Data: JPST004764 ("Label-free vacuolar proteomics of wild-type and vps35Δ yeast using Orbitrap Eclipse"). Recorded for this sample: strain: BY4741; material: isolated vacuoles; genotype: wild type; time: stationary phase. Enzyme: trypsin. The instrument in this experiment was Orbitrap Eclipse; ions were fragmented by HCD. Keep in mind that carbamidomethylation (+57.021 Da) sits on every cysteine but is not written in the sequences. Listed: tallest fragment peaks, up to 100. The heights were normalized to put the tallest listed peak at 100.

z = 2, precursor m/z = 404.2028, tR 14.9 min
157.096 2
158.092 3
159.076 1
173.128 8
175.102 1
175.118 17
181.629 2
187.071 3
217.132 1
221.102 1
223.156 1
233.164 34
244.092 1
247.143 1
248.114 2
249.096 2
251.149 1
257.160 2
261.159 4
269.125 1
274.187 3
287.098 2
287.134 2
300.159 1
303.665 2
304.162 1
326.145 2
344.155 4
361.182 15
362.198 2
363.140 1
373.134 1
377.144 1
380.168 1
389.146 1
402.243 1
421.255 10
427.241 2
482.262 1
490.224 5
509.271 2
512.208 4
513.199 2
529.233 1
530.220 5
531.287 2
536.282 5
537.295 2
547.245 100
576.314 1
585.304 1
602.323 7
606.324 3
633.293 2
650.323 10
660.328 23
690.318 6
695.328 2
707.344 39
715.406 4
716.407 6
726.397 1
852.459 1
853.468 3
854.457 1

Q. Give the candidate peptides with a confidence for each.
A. FLGEGER
Confidence: near certain, 99%

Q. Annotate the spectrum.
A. 158.092 = y1-17, 159.076 = GE-28 internal, 175.118 = y1, 187.071 = GE internal, 233.164 = a2, 244.092 = GEG internal, 261.159 = b2, 287.134 = y2-17, 304.162 = y2, 344.155 = y3-17, 361.182 = y3, 373.134 = GEGE internal, 490.224 = y4, 529.233 = y5-18, 530.220 = y5-17, 547.245 = y5, 660.328 = y6

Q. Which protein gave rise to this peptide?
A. Protein CWH43 (CWH43, P25618), residues 933 to 939.